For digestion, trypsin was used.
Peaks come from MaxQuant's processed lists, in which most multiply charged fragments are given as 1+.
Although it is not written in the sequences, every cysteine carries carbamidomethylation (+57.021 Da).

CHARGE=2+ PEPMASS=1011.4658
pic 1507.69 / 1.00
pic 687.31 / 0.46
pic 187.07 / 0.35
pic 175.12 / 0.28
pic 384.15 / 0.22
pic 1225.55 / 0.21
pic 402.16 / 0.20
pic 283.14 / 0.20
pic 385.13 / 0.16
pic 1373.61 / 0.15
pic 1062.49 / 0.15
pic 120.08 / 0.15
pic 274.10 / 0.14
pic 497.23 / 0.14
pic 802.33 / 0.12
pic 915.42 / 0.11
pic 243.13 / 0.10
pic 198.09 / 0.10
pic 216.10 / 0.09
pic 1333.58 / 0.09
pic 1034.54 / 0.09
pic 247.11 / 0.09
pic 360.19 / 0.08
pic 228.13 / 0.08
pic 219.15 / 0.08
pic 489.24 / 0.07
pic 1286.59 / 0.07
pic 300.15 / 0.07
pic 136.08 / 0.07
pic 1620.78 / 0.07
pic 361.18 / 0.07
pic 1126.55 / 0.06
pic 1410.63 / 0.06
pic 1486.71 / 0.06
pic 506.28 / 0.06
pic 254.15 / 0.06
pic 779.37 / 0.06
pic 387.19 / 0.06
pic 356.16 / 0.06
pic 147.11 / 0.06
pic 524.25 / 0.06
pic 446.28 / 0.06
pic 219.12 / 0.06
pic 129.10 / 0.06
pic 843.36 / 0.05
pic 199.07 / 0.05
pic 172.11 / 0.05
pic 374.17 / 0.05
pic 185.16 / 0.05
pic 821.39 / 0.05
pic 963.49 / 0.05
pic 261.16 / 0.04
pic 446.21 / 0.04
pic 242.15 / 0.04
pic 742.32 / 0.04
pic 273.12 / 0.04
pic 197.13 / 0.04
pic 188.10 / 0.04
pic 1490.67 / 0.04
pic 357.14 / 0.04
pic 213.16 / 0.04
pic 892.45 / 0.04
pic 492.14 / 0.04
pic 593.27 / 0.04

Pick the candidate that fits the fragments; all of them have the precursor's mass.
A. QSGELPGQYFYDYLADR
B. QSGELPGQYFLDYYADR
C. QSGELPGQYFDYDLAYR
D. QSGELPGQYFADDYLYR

The peptide is QSGELPGQYFLDYYADR (B).

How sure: 0.99
Labelled peaks: 120.08 imm. F, 136.08 imm. Y, 175.12 y1, 187.07 internal-GE, 188.10 a2, 198.09 b2-H2O, 199.07 b2-NH3, 216.10 b2, 243.13 internal-EL, 273.12 b3, 274.10 internal-SGE, 283.14 internal-PGQ, 300.15 internal-GEL, 361.18 y3, 374.17 a4, 384.15 b4-H2O, 385.13 b4-NH3, 387.19 internal-SGEL, 402.16 b4, 497.23 b5-H2O, 524.25 y4, 593.27 internal-PGQYF, 687.31 y5, 779.37 b8-H2O, 802.33 y6, 915.42 y7, 1062.49 y8, 1225.55 y9, 1410.63 y11, 1490.67 y12-NH3, 1507.69 y12, 1620.78 y13